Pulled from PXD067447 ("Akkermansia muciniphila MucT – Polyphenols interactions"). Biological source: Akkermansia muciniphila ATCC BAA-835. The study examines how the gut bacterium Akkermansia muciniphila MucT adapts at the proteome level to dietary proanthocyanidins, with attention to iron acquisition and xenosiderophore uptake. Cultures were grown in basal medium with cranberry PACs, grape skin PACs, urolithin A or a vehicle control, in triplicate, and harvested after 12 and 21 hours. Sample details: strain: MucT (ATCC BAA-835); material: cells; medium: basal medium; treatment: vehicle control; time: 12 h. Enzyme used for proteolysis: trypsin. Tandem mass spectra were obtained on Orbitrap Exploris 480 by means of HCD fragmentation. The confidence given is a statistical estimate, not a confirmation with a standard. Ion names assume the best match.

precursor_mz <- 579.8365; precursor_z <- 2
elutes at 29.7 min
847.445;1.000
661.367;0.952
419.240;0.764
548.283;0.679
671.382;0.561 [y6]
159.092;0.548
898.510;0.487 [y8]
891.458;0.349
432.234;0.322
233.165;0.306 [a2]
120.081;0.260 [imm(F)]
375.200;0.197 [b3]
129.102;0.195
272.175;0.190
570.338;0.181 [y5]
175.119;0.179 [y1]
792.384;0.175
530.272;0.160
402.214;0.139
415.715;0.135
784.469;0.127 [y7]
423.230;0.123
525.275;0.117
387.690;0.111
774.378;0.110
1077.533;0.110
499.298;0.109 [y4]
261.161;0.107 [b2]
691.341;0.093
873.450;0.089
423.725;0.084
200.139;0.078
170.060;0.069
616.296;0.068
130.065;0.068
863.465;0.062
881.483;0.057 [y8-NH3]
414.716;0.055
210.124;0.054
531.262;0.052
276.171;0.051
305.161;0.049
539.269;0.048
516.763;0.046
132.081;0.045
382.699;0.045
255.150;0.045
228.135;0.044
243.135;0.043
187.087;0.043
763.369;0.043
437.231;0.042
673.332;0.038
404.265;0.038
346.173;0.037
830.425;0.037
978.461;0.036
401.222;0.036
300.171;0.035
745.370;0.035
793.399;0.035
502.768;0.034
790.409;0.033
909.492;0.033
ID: FINITAPNIR [near certain]
Modified residues: none
Monoisotopic mass: 1157.6557 Da
Intensity explained: 25%
Backbone bonds with an ion: 6 of 9
Protein: Large ribosomal subunit protein uL5 (rplE, B2UQM3)
Protein positions: 105-114
Organism: Akkermansia muciniphila
Neutral mass: 1157.658 Da
Apparently also in the isolation window: KFKDGDTVWIEPFR (3+, m/z 579.97): b2 276.171, b3 404.265, y3 419.240, y4 548.283, y5 661.367, b6 691.341, b7 792.384, y6 847.445, b8 891.458, b9 1077.533